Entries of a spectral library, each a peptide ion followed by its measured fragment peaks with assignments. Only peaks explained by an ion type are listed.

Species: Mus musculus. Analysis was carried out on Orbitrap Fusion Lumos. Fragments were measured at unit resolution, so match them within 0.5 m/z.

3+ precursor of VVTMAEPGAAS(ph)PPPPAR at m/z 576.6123
157.11, 35% "y1-H2O"
171.14, 100% "a2"
175.10, 39% "y1"
199.10, 54% "b2"
220.86, 24% "y4++"
269.19, 25% "y5++"
272.18, 18% "a3"
300.16, 24% "b3"
343.19, 19% "y3"
352.27, 18% "y7-H3PO4++"
387.89, 43% "y8-H3PO4++"
440.25, 50% "y4"
441.24, 16% "y4 isotope"
501.00, 68% "y10++"
520.26, 14% "y5-NH3"
537.39, 88% "y5"
538.34, 37% "y5 isotope"
634.41, 43% "y6"
635.41, 22% "y6 isotope"
902.48, 17% "y10-H3PO4"
Reliability: 99%

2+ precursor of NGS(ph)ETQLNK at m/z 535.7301
129.12, 100% "y1-H2O"
147.10, 69% "y1"
241.12, 30% "b3-H3PO4"
261.12, 64% "y2"
339.16, 21% "b3"
374.34, 33% "y3"
502.42, 17% "y4"
603.33, 20% "y5"
Reliability: 99%

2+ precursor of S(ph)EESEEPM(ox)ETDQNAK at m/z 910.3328
129.15, 28% "y1-H2O"
147.10, 23% "y1"
199.11, 37% "b2-H3PO4"
218.16, 32% "y2"
297.14, 13% "b2"
328.16, 100% "b3-H3PO4"
426.09, 19% "b3"
442.25, 14% "y4-H2O"
443.17, 15% "y4-NH3"
460.25, 12% "y4"
544.28, 27% "b5-H3PO4"
575.25, 24% "y5"
676.31, 22% "y6"
805.35, 17% "y7"
1049.47, 40% "y9"
1050.52, 25% "y9 isotope"
Reliability: 90%
Also possible: SEES(ph)EEPM(ox)ETDQNAK (5%)